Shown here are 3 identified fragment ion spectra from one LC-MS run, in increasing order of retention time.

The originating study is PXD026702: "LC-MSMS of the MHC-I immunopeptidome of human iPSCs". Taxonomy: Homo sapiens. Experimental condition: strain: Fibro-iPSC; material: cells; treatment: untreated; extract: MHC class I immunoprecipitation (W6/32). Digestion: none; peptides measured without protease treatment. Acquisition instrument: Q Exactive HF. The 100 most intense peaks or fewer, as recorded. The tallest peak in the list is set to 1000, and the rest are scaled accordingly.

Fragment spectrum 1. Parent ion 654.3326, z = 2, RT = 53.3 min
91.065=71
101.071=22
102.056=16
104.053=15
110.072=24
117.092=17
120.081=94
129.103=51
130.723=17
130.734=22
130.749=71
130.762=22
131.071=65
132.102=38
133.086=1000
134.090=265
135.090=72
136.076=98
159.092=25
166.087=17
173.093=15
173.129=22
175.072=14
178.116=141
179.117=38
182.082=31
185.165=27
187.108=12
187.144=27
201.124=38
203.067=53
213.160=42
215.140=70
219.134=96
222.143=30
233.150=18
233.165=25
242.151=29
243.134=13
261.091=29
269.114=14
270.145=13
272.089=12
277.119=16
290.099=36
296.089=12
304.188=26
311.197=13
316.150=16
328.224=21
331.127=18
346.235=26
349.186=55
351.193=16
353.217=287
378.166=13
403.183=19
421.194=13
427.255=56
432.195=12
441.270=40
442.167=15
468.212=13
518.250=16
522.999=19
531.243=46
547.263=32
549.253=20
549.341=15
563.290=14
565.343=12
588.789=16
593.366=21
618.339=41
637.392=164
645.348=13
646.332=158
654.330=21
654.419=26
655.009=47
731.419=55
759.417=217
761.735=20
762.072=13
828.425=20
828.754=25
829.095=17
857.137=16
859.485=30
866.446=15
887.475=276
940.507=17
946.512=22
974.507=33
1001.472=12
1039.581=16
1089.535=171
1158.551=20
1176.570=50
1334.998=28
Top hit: FNREVIQSDSL - 99%
Theoretical neutral mass: 1306.6517 Da | Precursor error: -0.8 ppm | Matched intensity: 31% | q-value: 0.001 | Residues whose order the peaks leave open: F1-E4
Fragment assignments: 101.071 immonium Q, 102.056 immonium E, 120.081 immonium F, 132.102 y1, 201.124 y2-H2O, 219.134 y2, 272.089 internal SDS-H2O, 290.099 internal SDS, 316.150 y3-H2O, 331.127 internal QSD, 403.183 y4-H2O, 421.194 y4, 531.243 y5-H2O, 547.263 b4, 549.253 y5, 588.789 b10^2, 618.339 a5, 646.332 b5, 654.330 p^2, 731.419 a6, 759.417 b6, 859.485 a7, 887.475 b7, 946.512 a8, 974.507 b8, 1089.535 b9, 1158.551 b10-H2O, 1176.570 b10

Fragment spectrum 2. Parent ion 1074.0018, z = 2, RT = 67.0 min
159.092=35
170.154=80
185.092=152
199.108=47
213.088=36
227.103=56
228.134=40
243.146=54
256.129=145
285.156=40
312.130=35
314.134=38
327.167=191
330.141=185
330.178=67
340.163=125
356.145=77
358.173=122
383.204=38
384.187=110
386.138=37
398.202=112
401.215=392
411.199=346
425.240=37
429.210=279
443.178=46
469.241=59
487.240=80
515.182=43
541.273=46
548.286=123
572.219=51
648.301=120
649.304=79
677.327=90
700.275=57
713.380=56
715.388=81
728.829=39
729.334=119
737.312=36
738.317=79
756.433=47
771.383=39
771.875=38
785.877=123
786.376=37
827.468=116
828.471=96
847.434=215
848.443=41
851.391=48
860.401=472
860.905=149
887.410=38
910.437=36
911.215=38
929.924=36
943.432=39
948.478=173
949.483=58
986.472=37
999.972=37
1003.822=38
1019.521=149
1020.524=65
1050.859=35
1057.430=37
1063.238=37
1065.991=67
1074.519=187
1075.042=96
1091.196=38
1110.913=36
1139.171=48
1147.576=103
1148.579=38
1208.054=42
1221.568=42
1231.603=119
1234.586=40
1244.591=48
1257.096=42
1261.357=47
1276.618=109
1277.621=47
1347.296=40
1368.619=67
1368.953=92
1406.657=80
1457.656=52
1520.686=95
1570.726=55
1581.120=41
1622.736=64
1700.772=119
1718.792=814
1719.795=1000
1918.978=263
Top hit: ASGGGVPTDEEQATGLEREIM - 99%
Theoretical neutral mass: 2145.9848 Da | Precursor error: +2.0 ppm | Matched intensity: 47% | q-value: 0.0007 | Residues whose order the peaks leave open: A1-G5, P7-T8, D9-E10, G15-L16, R18-M21
Fragment assignments: 312.130 b5-H2O, 314.134 internal PTD, 330.141 b5, 358.173 internal QATG, 401.215 a6, 411.199 b6-H2O, 429.210 b6, 443.178 internal PTDE, 548.286 y4, 572.219 internal PTDEE, 677.327 y5, 700.275 internal PTDEEQ, 847.434 y7, 848.443 y7 M+1, 851.391 y15-NH3^2, 948.478 y8, 949.483 y8 M+1, 1019.521 y9, 1020.524 y9 M+1, 1147.576 y10, 1148.579 y10 M+1, 1276.618 y11, 1277.621 y11 M+1, 1520.686 y13, 1700.772 y15-H2O, 1718.792 y15, 1719.795 y15 M+1

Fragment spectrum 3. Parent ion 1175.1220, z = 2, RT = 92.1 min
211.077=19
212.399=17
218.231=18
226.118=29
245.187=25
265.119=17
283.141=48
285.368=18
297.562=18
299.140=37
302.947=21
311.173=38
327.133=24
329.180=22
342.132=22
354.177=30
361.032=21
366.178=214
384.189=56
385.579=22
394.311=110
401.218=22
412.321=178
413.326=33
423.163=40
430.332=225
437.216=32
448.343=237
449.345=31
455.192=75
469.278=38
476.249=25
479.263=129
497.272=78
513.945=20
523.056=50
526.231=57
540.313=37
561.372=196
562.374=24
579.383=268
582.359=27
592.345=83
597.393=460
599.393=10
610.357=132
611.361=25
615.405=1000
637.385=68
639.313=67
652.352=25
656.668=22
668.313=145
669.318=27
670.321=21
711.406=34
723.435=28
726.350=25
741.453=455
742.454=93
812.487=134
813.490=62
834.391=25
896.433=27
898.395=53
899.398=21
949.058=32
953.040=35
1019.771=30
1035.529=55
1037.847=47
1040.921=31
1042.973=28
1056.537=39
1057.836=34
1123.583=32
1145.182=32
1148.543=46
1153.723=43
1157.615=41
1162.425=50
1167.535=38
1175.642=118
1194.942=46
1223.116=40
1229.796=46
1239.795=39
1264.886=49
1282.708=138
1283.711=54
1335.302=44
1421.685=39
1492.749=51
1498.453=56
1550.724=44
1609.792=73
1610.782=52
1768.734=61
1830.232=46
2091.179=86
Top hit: YYQALSGDPSIQTLAPAGGTLLL - 90%
Theoretical neutral mass: 2348.2264 Da | Precursor error: +1.3 ppm | Matched intensity: 16% | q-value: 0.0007 | Residues whose order the peaks leave open: G7-D8, P9-L14, P16-L21
Fragment assignments: 245.187 y2, 299.140 a2, 327.133 b2, 455.192 b3, 526.231 b4, 639.313 b5, 723.435 y8-H2O, 726.350 b6, 741.453 y8, 742.454 y8 M+1, 812.487 y9, 813.490 y9 M+1, 898.395 b8, 899.398 b8 M+1